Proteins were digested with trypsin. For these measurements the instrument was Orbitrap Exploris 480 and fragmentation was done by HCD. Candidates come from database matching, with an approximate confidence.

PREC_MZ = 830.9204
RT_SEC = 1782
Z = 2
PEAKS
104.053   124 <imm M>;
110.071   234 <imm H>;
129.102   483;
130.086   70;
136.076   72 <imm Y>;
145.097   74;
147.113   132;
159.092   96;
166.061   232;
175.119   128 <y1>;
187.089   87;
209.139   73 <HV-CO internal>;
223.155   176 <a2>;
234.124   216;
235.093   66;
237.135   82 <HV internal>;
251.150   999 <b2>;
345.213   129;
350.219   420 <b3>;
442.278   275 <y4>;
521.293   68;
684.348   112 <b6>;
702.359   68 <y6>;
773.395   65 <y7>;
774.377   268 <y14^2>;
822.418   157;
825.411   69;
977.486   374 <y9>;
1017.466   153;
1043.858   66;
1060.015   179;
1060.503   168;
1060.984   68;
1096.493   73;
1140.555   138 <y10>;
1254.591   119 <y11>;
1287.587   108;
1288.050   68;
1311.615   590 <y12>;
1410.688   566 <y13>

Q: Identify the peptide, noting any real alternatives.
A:
#1 LHVGNYFGAMEPAVR | 99%

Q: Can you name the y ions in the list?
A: y1, y4, y6, y7, y9, y10, y11, y12, y13 and y14.

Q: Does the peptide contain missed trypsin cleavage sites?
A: None present.

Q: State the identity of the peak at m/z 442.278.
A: The signal at m/z 442.278 corresponds to y4, namely the last 4 residues (PAVR), charge 1+.